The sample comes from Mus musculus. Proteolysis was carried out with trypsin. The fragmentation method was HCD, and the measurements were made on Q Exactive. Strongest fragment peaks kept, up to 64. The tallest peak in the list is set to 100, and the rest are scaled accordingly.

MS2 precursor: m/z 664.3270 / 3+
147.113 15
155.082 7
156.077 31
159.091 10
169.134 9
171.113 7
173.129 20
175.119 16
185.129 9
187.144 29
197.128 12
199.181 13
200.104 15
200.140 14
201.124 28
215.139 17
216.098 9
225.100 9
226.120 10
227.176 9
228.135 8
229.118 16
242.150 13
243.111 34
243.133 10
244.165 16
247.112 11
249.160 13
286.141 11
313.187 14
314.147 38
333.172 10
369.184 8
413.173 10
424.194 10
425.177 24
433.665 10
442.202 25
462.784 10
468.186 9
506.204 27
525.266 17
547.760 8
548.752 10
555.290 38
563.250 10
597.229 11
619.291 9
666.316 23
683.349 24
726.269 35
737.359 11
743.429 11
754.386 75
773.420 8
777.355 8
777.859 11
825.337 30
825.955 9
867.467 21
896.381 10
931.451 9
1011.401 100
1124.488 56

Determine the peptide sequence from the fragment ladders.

Precursor at m/z 664.3270 and 3+, hence neutral mass 1989.959 Da.

y ladder from the C-terminus, baseline water + proton = 19.018:
y1 156.077: +137.059 = H
y2 243.111: +87.034 = S
y3 314.147: +71.036 = A
y4 442.202: +128.055 = Q
y5 555.290: +113.088 = L/I
y6 683.349: +128.059 = Q
y7 754.386: +71.037 = A
y8 867.467: +113.081 = L/I
The last y ion falls 1123.50 short of MH+, which corresponds to residues left unassigned

b fragments, read from the N-terminus, starting with one proton (1.007):
b(n) 468.186: +467.179 = residues left unassigned
b(n) 597.229: +129.043 = E
b(n) 726.269: +129.040 = E
b(n) 825.337: +99.068 = V
b(n) 896.381: +71.044 = A
b(n) 1011.401: +115.020 = D
b(n) 1124.488: +113.087 = L/I

The steps fix [467.179 Da]EEVADLLAQLQASH, where a mass stands for residues that they leave open. Each L may be isoleucine.

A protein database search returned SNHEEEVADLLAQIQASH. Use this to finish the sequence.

Gap 467.179 -> SNHE (467.176)
Peptide mass: 1989.939 Da (calculated).

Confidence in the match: near certain
Annotation:
1011.401  b9
754.386  y7
1124.488  b10
555.290  y5
314.147  y3
726.269  b6
243.111  y2
156.077  y1
825.337  b7
201.124  int EV-CO
506.204  b9^2
442.202  y4
683.349  y6
425.177  y4-NH3
666.316  y6-NH3
867.467  y8
229.118  int EV
200.104  int AQ
313.187  int LAQ
242.150  int QI
199.181  int LL-CO
597.229  b5
737.359  y7-NH3
286.141  int VAD
424.194  y4-H2O
896.381  b8
413.173  b7^2
333.172  y6-H2O^2
619.291  b11^2
185.129  int LA
225.100  y2-H2O
468.186  b4
227.176  int LL
369.184  y7-NH3^2
171.113  int VA